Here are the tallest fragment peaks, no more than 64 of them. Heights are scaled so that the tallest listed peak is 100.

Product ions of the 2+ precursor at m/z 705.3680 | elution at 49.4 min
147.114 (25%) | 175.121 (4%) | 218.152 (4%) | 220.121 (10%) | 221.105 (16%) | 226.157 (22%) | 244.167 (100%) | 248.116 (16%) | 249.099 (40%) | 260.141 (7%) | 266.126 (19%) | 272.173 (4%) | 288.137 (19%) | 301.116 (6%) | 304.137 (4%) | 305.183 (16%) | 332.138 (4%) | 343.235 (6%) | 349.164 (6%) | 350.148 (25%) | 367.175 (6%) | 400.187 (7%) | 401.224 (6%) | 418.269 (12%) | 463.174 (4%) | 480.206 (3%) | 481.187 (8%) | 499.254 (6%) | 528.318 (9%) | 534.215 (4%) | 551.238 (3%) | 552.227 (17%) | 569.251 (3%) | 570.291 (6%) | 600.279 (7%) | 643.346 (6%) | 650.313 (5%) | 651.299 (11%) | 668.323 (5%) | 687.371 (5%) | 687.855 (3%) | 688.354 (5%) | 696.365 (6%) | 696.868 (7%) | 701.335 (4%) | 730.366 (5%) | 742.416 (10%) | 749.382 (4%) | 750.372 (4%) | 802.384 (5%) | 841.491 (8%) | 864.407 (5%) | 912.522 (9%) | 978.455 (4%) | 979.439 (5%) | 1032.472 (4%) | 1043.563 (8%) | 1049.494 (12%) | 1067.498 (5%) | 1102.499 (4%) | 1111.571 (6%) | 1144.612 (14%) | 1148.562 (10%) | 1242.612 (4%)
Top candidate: QHTMAVVDGGAVPK
Chance of being right: 0.99
Competing matches: n/a
Mods: none | Molecular formula: C60H100N18O19S | Monoisotopic mass: 1408.7133 Da | Bond coverage: 10 of 13 | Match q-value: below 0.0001 | Protein match: Importin subunit alpha (101747136, A0A8R1WMV6) | Organism: Bombyx mori | Stretches of unproven order: Q1-H2, G9-A11
Explained peaks: 147.114: y1, 226.157: y2-H2O, 244.167: y2, 248.116: b2-H2O, 249.099: b2-NH3, 266.126: b2, 301.116: DGGA internal, 304.137: TMA internal, 343.235: y3, 349.164: b3-H2O, 350.148: b3-NH3, 367.175: b3, 401.224: MAVV internal, 480.206: b4-H2O, 481.187: b4-NH3, 528.318: y6, 551.238: b5-H2O, 552.227: b5-NH3, 569.251: b5, 643.346: y7, 650.313: b6-H2O, 651.299: b6-NH3, 668.323: b6, 696.365: p-H2O²⁺, 696.868: p-H2O²⁺+i, 742.416: y8, 749.382: b7-H2O, 750.372: b7-NH3, 841.491: y9, 864.407: b8-H2O, 912.522: y10, 978.455: b10-H2O, 979.439: b10-NH3, 1043.563: y11, 1049.494: b11-H2O, 1067.498: b11, 1144.612: y12, 1148.562: b12-H2O

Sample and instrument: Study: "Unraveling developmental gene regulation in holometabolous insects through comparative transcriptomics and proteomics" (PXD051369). The sample was prepared from Bombyx mori. Enzymatic digestion was performed using trypsin. Mass spectrometer: Orbitrap Exploris 480. Fragmentation method: HCD.